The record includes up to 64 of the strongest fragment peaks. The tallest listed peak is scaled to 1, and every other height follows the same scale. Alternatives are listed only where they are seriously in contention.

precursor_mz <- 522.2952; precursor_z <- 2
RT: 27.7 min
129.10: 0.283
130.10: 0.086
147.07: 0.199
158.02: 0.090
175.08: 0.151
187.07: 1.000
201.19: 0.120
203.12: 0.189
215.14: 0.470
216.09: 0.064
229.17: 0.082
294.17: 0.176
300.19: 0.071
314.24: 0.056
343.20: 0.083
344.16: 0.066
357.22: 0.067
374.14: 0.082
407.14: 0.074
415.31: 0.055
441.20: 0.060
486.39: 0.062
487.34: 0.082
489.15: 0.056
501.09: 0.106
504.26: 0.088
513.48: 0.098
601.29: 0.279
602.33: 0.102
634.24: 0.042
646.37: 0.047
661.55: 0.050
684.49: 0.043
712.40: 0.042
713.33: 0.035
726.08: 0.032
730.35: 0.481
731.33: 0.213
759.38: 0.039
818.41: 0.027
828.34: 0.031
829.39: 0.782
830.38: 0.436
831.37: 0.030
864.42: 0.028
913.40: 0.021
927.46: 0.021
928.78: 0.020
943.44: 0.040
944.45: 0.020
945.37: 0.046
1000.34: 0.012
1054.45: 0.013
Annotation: 175.08 -> y1 +R, 374.14 -> y3 +QA, 487.34 -> y4 +L, 601.29 -> y5 +N, 730.35 -> y6 +E, 829.39 -> y7 +V, 215.14 -> b2 +TL, 314.24 -> b3 +V, 158.02 -> y1-NH3, 229.17 -> y2-NH3, 712.40 -> y6-H2O, 187.07 -> a2, 513.48 -> prec-H2O++, 602.33 -> y5 isotope, 731.33 -> y6 isotope, 830.38 -> y7 isotope
Interpretation: TLVENLQAR (99%)
PTMs: none
Chemical formula: C44H78N14O15
Calculated monoisotopic mass: 1042.5771 Da
Mass error: -1.2 ppm
Share of listed intensity explained: 64%
From protein: LOC100037132 protein (ecpas.L, A2RV60)

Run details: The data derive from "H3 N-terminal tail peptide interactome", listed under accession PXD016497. The material is from Xenopus laevis. Digestion of the proteins employed trypsin. The measurements used Orbitrap Fusion as the mass spectrometer and HCD for fragmentation. Fragment masses are of low resolution, good to about 0.5 m/z.